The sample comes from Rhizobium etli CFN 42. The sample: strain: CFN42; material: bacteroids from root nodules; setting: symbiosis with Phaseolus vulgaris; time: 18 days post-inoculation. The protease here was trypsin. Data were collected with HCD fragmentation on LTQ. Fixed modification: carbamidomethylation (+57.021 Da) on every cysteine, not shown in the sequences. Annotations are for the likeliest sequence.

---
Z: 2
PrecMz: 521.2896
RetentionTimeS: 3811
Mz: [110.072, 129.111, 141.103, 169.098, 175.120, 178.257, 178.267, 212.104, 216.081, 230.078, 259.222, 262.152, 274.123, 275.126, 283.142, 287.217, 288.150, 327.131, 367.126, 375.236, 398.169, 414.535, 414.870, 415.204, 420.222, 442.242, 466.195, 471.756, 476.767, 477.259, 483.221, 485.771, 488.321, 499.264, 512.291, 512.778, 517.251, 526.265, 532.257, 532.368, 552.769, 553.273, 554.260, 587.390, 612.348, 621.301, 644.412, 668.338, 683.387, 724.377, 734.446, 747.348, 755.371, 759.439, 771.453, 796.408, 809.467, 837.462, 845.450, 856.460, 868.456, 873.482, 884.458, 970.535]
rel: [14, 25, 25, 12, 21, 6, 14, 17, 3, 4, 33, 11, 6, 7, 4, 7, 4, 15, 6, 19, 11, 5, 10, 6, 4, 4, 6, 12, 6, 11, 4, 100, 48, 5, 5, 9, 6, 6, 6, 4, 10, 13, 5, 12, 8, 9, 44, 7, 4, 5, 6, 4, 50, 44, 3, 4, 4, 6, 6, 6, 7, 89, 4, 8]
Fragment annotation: [(141.103, "a2+"), (169.098, "b2+"), (175.120, "y1+"), (212.104, "internal-PN"), (230.078, "internal-ND"), (262.152, "y2+"), (283.142, "b3+"), (327.131, "internal-PND"), (375.236, "y3+"), (398.169, "b4+"), (476.767, "y9-H2O++"), (477.259, "y9-NH3++"), (483.221, "internal-PNDGV"), (485.771, "y9++"), (488.321, "y4+"), (512.778, "prec-NH3++"), (526.265, "a6+"), (554.260, "b6+"), (587.390, "y5+"), (644.412, "y6+"), (759.439, "y7+"), (856.460, "y8-NH3+"), (873.482, "y8+"), (970.535, "y9+")]
Assignment: APNDGVILSR [confident]
Calculated mass: 1040.5615 Da; Mass error: +3.1 ppm; Intensity explained: 60%; Source protein: Probable protein secretion protein, HlyD family (RHE_CH03250, Q2K572); Observed mass: 1040.565 Da